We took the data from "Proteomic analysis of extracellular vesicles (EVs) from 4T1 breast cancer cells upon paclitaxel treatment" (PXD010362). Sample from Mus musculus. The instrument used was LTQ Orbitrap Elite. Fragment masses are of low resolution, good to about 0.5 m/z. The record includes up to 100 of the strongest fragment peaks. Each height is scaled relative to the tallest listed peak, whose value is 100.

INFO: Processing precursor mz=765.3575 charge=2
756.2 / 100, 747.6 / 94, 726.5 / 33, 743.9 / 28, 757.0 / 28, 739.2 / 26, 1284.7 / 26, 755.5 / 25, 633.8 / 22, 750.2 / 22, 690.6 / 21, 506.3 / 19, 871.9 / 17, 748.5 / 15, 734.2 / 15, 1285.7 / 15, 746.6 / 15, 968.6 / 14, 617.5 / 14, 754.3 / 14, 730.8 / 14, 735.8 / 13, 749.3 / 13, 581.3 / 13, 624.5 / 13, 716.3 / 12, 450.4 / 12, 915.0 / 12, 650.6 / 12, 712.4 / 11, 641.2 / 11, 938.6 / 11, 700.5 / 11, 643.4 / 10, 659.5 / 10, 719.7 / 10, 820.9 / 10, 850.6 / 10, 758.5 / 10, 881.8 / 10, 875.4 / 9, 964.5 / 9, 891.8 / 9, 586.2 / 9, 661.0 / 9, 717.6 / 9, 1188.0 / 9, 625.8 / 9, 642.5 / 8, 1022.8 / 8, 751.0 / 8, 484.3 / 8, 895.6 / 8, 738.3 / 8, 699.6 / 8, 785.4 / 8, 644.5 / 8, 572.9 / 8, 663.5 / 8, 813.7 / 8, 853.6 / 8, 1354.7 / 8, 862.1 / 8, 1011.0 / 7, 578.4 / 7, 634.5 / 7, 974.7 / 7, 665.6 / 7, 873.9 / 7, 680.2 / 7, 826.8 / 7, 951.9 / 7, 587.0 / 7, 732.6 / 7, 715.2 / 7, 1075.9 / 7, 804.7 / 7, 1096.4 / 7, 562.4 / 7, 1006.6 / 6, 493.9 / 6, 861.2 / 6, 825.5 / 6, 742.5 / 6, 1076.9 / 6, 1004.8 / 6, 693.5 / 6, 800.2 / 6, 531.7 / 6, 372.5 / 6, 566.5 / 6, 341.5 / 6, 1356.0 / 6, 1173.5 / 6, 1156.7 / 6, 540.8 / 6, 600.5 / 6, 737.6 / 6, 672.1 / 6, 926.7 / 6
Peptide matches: no peptide assigned
Precursor neutral mass: 1528.700 Da